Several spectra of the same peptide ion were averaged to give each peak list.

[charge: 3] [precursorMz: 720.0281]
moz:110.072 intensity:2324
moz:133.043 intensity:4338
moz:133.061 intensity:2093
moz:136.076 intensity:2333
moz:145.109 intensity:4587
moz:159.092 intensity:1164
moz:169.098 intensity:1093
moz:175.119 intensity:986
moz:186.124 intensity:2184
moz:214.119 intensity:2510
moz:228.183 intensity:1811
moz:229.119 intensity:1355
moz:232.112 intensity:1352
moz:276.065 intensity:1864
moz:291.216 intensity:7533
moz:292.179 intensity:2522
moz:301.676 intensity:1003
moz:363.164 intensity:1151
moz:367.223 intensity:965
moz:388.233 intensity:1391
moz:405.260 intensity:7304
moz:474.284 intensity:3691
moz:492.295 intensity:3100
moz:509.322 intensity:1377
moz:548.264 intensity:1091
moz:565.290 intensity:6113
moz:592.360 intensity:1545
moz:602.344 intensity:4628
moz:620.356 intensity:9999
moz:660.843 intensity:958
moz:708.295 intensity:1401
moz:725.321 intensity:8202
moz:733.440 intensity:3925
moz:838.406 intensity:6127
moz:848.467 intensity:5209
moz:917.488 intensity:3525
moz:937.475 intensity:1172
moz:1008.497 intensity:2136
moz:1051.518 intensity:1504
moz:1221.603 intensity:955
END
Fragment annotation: 291.22 [y1] | 565.29 [y3] | 725.32 [y4] | 363.16 [y4^2+] | 838.41 [y5] | 937.48 [y6] | 1051.52 [y7] | 292.18 [b1] | 405.26 [b2] | 492.30 [b3] | 620.36 [b4] | 733.44 [b5] | 848.47 [b6] | 1008.50 [b7] | 1221.60 [b9] | 388.23 [y2-NH3] | 548.26 [y3-NH3] | 708.30 [y4-NH3] | 474.28 [b3-H2O] | 602.34 [b4-H2O] | 592.36 [a4] | 186.12 [int VN-CO] | 214.12 [int VN] | 229.12 [int ID] | 276.07 [int DC(+57.02)] | 133.04 [imm. C(cam)] | 145.11 [tag ion]
First choice: (+144.10)-FLSQIDC(+57.02)VNVLC(+57.02)C(+57.02)NK(+144.10)
Assignment confidence: confident

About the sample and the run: organism=Plasmodium falciparum. Tandem mass spectra were obtained by HCD.